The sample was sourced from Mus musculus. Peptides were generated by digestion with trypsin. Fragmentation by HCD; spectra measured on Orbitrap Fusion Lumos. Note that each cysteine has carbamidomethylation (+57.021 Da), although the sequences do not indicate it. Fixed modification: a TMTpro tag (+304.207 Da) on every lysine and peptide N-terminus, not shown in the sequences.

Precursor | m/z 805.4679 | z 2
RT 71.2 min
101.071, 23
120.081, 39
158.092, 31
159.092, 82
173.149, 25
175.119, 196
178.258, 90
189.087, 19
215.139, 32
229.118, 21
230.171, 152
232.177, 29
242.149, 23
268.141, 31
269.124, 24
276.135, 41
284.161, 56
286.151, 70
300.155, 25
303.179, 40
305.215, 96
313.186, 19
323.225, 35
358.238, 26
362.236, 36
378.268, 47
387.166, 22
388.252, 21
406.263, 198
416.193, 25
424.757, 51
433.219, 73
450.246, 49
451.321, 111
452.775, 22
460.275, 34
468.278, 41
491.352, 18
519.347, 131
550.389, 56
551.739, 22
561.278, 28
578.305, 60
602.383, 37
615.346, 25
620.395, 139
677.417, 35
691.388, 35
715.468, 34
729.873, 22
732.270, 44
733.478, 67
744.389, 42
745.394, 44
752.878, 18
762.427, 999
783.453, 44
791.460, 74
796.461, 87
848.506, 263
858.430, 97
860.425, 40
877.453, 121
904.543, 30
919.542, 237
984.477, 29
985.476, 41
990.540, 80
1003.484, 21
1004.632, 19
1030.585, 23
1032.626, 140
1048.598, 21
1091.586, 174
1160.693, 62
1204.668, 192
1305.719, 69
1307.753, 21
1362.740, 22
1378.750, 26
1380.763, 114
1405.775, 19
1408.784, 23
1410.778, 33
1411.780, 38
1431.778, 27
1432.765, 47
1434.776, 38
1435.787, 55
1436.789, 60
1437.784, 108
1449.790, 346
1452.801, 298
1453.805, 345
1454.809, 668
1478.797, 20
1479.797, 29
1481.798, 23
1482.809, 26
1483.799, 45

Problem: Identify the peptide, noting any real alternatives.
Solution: TLTIDAIQFQR, probability 99%

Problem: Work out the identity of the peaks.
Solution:
| m/z | ion |
|---|---|
| 762.427 | y6 |
| 848.506 | b5 |
| 919.542 | b6 |
| 406.263 | b1 |
| 175.119 | y1 |
| 1204.668 | y10 |
| 1091.586 | y9 |
| 1032.626 | b7 |
| 620.395 | b3 |
| 519.347 | b2 |
| 877.453 | y7 |
| 305.215 | intact tag |
| 796.461 | precursor-H2O 2+ |
| 990.540 | y8 |
| 433.219 | y3-NH3 |
| 286.151 | y2-NH3 |
| 733.478 | b4 |
| 1160.693 | b8 |
| 578.305 | y4 |
| 450.246 | y3 |
| 378.268 | a1 |
| 745.394 | y6-NH3 |
| 276.135 | int. QF |
| 860.425 | y7-NH3 |
| 303.179 | y2 |
| 120.081 | imm(F) |
| 602.383 | b3-H2O |
| 691.388 | y5 |
| 715.468 | b4-H2O |
| 215.139 | int. LT |
| 158.092 | y1-NH3 |
| 561.278 | y4-NH3 |
| 300.155 | int. IDA |
| 101.071 | imm(Q) |
| 242.149 | int. IQ |
| 229.118 | int. ID |
| 1307.753 | b9 |
| 313.186 | int. AIQ |
| 1004.632 | a7 |
| 491.352 | a2 |